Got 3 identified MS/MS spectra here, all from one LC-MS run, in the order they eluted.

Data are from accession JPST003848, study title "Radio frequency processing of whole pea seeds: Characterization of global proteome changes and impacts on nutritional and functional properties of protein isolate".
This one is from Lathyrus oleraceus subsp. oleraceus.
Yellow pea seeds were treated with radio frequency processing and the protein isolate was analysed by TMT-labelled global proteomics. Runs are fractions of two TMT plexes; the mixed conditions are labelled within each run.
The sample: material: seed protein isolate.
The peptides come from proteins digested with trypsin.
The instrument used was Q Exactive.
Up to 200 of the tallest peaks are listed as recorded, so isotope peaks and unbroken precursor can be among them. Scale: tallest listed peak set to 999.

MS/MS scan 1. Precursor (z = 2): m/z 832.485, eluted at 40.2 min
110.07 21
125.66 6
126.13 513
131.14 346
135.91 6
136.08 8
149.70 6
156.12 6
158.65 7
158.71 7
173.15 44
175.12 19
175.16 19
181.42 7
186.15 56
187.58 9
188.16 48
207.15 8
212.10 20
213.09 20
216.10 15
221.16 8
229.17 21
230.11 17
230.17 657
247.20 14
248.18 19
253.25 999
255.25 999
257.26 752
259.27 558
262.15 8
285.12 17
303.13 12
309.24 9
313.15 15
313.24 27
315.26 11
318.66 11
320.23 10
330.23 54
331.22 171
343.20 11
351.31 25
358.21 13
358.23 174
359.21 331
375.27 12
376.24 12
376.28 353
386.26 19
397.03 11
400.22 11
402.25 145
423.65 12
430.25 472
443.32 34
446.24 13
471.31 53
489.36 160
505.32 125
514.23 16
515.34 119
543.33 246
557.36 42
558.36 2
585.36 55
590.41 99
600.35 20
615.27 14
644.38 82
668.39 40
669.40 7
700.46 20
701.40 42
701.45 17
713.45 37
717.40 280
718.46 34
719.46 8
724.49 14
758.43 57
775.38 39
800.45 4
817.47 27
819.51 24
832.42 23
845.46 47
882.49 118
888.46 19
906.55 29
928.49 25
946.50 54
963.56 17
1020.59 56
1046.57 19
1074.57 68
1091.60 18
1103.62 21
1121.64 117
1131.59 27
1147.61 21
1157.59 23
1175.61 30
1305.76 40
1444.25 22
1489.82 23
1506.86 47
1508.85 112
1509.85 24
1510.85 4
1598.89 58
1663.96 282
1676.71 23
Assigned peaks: reporter = 126.13; reporter = 131.14; internal TGG = 216.10; whole tag = 230.17; internal TGGS = 303.13; a1 = 331.22; internal QTI = 343.20; b1 = 359.21; y1 = 376.28; a2 = 402.25; b2 = 430.25; y2 = 489.36; a3 = 515.34; b3 = 543.33; y3 = 590.41; b4 = 644.38; y4-H2O = 700.46; b5 = 701.40; y4 = 718.46; y4 isotope = 719.46; b6 = 758.43; a7 = 817.47; y5 = 819.51; b7 = 845.46; y6 = 906.55; b8-H2O = 928.49; b8 = 946.50; y7 = 963.56; y8 = 1020.59; a9 = 1046.57; b9 = 1074.57; y9-H2O = 1103.62; y9 = 1121.64; a10 = 1147.61; b10-H2O = 1157.59; b10 = 1175.61; y11 = 1305.76; prec = 1663.96
First choice: (+229.16)-EAITGGSTQTIK(+229.16)
Confidence: 99%
PTMs: a TMT 6/10/11-plex tag on the N-terminus and a TMT 6/10/11-plex tag on K12; Explained intensity: 47%; Precursor neutral mass: 1662.955 Da

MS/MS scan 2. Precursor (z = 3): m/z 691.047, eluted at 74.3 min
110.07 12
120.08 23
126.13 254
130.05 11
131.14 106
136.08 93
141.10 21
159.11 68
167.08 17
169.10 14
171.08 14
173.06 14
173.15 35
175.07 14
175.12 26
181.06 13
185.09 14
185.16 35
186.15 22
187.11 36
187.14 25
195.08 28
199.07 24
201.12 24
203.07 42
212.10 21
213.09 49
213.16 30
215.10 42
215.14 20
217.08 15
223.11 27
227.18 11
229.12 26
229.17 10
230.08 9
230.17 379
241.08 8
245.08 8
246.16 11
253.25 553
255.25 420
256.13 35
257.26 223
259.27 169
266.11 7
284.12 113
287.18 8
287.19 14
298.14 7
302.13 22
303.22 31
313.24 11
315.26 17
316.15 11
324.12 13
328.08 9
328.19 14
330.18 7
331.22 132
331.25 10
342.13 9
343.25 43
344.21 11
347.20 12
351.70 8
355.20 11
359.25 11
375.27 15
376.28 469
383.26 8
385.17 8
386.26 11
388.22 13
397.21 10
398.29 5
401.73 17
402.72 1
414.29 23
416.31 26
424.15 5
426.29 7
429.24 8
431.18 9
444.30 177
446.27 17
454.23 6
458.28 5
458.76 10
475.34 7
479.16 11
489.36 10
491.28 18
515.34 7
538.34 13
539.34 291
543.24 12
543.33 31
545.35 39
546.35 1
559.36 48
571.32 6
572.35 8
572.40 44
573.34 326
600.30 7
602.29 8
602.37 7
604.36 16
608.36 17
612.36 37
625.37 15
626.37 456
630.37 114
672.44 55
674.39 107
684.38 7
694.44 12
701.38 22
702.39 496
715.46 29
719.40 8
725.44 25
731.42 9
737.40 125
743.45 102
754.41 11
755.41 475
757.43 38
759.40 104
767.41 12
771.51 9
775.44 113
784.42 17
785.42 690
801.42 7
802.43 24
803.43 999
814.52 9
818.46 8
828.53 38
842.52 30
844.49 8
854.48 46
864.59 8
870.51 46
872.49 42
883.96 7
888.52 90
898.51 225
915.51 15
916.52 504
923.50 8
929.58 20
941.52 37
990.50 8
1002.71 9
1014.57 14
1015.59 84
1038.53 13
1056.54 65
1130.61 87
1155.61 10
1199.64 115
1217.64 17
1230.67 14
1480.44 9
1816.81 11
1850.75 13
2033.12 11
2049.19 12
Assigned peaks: reporter = 126.13; reporter = 131.14; imm. Y = 136.08; internal SV-CO = 159.11; internal SV-H2O = 169.10; internal DS-CO = 175.07; internal LV-CO = 185.16; internal SV = 187.11; internal TL-CO = 187.14; internal ES-H2O = 199.07; internal VE-CO = 201.12; internal DS = 203.07; internal LV = 213.16; internal VD = 215.10; internal TL = 215.14; internal ES = 217.08; internal VE = 229.12; whole tag = 230.17; internal VDS-H2O = 284.12; internal SVE-H2O = 298.14; internal VDS = 302.13; a1 = 303.22; internal SVE = 316.15; internal LVD = 328.19; b1 = 331.22; y1-NH3 = 359.25; y1 = 376.28; a2 = 416.31; b2-H2O = 426.29; internal DSVE = 431.18; b2 = 444.30; y2 = 539.34; a3 = 545.35; a3 isotope = 546.35; b3 = 573.34; y3-H2O = 608.36; y3 = 626.37; a4 = 674.39; b4-H2O = 684.38; b4 = 702.39; y4-H2O = 737.40; y4 = 755.41; a5 = 775.44; b5-H2O = 785.42; b5 = 803.43; y5 = 854.48; a6 = 888.52; b6-H2O = 898.51; b6 = 916.52; y6-H2O = 923.50; y6 = 941.52; b7 = 1015.59; y7-H2O = 1038.53; y7 = 1056.54; b8 = 1130.61; y8 = 1155.61; b9-H2O = 1199.64; b9 = 1217.64
First choice: (+229.16)-TIEETLVDSVESYK(+229.16)
Confidence: 99%
PTMs: a TMT 6/10/11-plex tag on the N-terminus and a TMT 6/10/11-plex tag on K14; Explained intensity: 69%; Source protein: NAD-dependent epimerase/dehydratase domain-containing protein (KIW84_076980, A0A9D4VZ76); Precursor neutral mass: 2070.119 Da

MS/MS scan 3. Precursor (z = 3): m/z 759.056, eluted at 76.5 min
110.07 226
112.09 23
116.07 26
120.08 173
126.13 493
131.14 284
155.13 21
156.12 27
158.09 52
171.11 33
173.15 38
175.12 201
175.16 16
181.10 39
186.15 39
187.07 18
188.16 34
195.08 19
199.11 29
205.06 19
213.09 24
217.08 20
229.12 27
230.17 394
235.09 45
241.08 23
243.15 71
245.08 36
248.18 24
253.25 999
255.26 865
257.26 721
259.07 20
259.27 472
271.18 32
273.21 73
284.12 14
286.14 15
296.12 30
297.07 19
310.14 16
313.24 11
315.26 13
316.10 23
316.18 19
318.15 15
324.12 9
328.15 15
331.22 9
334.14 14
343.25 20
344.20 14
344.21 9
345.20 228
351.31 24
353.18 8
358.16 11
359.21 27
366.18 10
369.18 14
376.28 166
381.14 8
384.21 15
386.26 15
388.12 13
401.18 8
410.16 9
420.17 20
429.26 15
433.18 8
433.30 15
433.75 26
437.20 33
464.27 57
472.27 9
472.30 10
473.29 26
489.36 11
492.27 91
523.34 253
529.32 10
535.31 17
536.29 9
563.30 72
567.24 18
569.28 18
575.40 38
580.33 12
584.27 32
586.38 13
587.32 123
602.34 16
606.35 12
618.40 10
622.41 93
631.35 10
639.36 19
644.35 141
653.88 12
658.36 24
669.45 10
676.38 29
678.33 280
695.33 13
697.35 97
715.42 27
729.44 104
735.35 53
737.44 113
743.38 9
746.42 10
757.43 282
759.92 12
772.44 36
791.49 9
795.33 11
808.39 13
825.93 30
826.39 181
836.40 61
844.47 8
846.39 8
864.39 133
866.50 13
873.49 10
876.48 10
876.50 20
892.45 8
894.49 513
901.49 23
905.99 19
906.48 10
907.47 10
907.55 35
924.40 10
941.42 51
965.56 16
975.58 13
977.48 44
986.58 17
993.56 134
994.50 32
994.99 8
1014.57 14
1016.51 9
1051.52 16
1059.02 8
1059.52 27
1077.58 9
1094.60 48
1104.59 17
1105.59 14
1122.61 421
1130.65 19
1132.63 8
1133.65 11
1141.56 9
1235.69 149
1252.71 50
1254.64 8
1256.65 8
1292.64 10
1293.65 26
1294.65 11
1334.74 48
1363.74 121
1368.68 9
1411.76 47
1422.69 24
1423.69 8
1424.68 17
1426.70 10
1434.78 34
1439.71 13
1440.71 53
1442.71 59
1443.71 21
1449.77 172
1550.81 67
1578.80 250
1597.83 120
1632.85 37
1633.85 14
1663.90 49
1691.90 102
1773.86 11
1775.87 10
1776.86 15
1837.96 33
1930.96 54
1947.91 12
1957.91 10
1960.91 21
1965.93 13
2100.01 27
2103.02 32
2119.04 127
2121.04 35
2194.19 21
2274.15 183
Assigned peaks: imm. R-NH3 = 112.09; imm. F = 120.08; reporter = 126.13; reporter = 131.14; y1-NH3 = 158.09; y1 = 175.12; whole tag = 230.17; y2-NH3 = 271.18; y4-NH3++ = 284.12; internal FAD = 334.14; b1 = 345.20; internal DEL = 358.16; internal LFC[+45.9877] = 410.16; y3-NH3 = 420.17; y3 = 437.20; a2 = 464.27; b2 = 492.27; a3 = 535.31; b3 = 563.30; y4-NH3 = 567.24; y4 = 584.27; internal LK[+229.1629]D = 586.38; internal K[+229.1629]DE = 602.34; b4 = 678.33; y5 = 697.35; internal ELK[+229.1629]D = 715.42; b5 = 735.35; y6-H2O = 808.39; y6 = 826.39; a6 = 836.40; b6-H2O = 846.39; b6 = 864.39; y13++ = 892.45; y7-NH3 = 924.40; y7 = 941.42; b7 = 977.48; b8 = 1334.74; y9 = 1411.76; b9 = 1449.77; a10 = 1550.81; b10 = 1578.80; y11 = 1597.83; a11 = 1663.90; b11 = 1691.90; y14 = 1930.96
First choice: [+229.1629]-DFADGELK[+229.1629]DELFC[+45.9877]IR
Confidence: 90%
Source protein: Ran-binding protein 1 c (KIW84_065127, A0A9D4WEG6); Precursor neutral mass: 2274.146 Da
Probable co-eluting peptide: (+229.16)-ELDGIHVELQATDPTEM(+15.99)GLDVFK(+229.16), charge 4, m/z 758.65; its peaks: y1 = 376.28; b2 = 472.30; y2 = 523.34; b3 = 587.32; y3 = 622.41; b4 = 644.35; y4 = 737.44; b5 = 757.43; b6 = 894.49; y6 = 907.55; b7 = 993.56; b8 = 1122.61; b9 = 1235.69; b10 = 1363.74; b11 = 1434.78